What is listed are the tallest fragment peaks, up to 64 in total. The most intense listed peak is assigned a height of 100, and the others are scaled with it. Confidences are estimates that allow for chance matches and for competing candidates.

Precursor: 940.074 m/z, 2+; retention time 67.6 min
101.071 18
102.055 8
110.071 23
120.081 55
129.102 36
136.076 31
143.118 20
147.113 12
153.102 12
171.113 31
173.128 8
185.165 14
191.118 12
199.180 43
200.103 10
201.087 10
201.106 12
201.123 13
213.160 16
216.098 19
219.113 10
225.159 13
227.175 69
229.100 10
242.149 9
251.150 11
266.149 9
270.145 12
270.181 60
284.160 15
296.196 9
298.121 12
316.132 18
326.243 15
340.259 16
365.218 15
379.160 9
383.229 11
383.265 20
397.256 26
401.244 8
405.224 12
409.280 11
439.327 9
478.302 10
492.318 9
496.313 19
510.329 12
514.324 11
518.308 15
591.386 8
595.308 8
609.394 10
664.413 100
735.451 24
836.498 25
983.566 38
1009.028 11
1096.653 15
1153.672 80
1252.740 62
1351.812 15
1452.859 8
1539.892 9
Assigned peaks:
ion	m/z
imm(H)	110.07
imm(F)	120.08
y1-H2O	129.10
GL-CO internal	143.12
y1	147.11
GL internal	171.11
LS-CO internal	173.13
a2	199.18
LS internal	201.12
b2	227.18
LH internal	251.15
TAP internal	270.15
VGL internal	270.18
b3	340.26
y3	397.26
PGLH internal	405.22
b4-H2O	409.28
b5-H2O	510.33
PGLHL internal	518.31
b6-H2O	609.39
y6	664.41
y7	735.45
y8	836.50
y9	983.57
y10	1096.65
y11	1153.67
y12	1252.74
y13	1351.81
y14	1452.86
y15	1539.89
ID: LLLSTVVGLFTAPGLHLK
Conf.: 99%
Close rivals: none close
Chemical formula: C90H151N21O22
Calculated monoisotopic mass: 1878.1343 Da
Share of listed intensity explained: 67%
Measured neutral mass: 1878.133 Da
Residues the ladder does not order: P13-L15, H16-L17

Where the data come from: The proteins underwent trypsin digestion. Analysis was carried out on Q Exactive HF-X.